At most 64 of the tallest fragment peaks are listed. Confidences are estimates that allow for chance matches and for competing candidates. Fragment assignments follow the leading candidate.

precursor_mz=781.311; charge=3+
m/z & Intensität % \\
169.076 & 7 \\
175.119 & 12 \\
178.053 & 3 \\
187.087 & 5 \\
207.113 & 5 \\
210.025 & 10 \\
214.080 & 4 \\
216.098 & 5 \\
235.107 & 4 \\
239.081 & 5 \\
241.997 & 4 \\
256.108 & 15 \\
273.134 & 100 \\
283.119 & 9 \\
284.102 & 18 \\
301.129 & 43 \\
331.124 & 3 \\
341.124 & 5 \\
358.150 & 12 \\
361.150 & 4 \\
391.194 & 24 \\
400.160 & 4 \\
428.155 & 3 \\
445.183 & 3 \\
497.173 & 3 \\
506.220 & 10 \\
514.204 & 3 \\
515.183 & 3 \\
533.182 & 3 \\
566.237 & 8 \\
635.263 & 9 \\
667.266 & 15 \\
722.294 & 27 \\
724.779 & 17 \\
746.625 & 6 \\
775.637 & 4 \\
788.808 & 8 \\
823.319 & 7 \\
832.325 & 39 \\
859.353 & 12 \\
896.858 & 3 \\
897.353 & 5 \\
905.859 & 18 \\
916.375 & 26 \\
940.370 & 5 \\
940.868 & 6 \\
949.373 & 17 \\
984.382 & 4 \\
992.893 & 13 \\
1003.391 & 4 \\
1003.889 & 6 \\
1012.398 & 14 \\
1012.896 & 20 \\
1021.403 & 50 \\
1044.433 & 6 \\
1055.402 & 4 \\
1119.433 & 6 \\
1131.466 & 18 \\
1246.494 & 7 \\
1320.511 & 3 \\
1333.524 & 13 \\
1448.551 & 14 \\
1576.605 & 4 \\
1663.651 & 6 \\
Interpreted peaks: 175.119 = y1+ +R, 391.194 = y3+ +SE, 506.220 = y4+ +D, 635.263 = y5+ +E, 722.294 = y6+ +S, 859.353 = y7+ +H, 916.375 = y8+ +G, 1044.433 = y9+ +Q, 1131.466 = y10+ +S, 566.237 = y10++, 1246.494 = y11+ +D, 1333.524 = y12+ +S, 667.266 = y12++, 1448.551 = y13+ +D, 724.779 = y13++, 1576.605 = y14+ +Q, 788.808 = y14++, 1663.651 = y15+ +S, 832.325 = y15++, 905.859 = y16++ +F, 949.373 = y17++ +S, 992.893 = y18++ +S, 1021.403 = y19++ +G, 301.129 = b2+ +NW, 358.150 = b3+ +G, 445.183 = b4+ +S, 823.319 = y15-H2O++, 896.858 = y16-H2O++, 897.353 = y16-NH3++, 940.370 = y17-H2O++, 940.868 = y17-NH3++, 984.382 = y18-NH3++, 1012.398 = y19-H2O++, 1012.896 = y19-NH3++, 283.119 = b2-H2O+, 284.102 = b2-NH3+, 341.124 = b3-NH3+, 428.155 = b4-NH3+, 514.204 = b5-H2O+, 515.183 = b5-NH3+, 273.134 = a2+, 775.637 = prec-NH3+++, 207.113 = int(SF-CO), 216.098 = int(SQ), 235.107 = int(SF), 331.124 = int(SQD)
Peptide: NWGSSFSQDSDSQGHSEDSER
Match probability: 99%
Mods: none
Calculated monoisotopic mass: 2340.9115 Da
Bonds covered: 18 of 20
Protein match: Filaggrin (FLG, P20930)
Species: Homo sapiens
Measured neutral mass: 2340.911 Da

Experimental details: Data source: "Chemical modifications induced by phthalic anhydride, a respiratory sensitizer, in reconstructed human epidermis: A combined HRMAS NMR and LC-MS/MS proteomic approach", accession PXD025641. Biological source: Homo sapiens. Recorded for this sample: material: reconstructed human epidermis. Cleavage enzyme: trypsin. Analysis was carried out on Q Exactive HF.